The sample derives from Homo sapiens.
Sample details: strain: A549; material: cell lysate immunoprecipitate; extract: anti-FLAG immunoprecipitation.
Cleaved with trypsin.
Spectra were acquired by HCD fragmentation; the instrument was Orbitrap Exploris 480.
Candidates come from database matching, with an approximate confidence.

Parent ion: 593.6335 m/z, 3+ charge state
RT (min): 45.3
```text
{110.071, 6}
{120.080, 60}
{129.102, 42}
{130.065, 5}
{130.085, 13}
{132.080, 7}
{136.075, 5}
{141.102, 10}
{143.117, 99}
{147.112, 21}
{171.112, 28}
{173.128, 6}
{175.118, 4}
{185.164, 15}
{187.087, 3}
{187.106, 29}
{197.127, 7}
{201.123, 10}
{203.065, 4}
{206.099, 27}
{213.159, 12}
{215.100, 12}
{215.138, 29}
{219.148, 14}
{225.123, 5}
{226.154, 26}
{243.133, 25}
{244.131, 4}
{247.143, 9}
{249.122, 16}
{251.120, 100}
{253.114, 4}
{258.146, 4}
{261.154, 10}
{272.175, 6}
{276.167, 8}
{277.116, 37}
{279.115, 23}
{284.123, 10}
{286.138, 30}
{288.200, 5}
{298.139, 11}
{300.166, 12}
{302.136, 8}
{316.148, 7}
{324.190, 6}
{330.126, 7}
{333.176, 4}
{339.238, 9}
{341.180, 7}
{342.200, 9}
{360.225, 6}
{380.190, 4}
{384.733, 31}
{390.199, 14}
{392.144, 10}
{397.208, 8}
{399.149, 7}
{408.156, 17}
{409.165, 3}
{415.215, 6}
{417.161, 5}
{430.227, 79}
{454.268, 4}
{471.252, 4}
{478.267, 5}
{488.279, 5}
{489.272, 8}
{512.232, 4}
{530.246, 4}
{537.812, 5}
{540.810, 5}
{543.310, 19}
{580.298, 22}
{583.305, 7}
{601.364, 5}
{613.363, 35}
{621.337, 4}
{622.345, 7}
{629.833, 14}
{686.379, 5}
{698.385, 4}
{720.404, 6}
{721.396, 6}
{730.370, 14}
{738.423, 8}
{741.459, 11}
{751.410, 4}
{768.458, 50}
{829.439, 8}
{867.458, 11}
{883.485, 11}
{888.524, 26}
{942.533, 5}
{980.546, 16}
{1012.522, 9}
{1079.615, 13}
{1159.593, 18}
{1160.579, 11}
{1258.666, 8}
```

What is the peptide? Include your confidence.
{"MFEIVFEDPKIPGEK": "99%"}

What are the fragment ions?
a2 251.120, y4 430.227, imm F 120.080, y7 768.458, y1-H2O 129.102, y7++ 384.733, b2 279.115, y10++ 580.298, y1 147.112, y5 543.310, y10 1159.593, b3 408.156, y11++ 629.833, int FEI 390.199, y1-NH3 130.085, y8 883.485, int PGE 284.123, int FED 392.144, int PKI 339.238, int EIV 342.200, y9 1012.522, y11 1258.666, int FEIV 489.272, int IPGE 397.208, y3-NH3 316.148, int DPK 341.180, int EIV-H2O 324.190, y12++ 686.379, y3 333.176, y2-H2O 258.146
Likely also present: GLDVDSLVIEHIQVNK, 3+, precursor 593.66. Ions: b2 171.112, y2 261.154, b3 286.138, y3 360.225, y4 488.279, y5 601.364, y6 738.423, y7 867.458, y8 980.546, y9 1079.615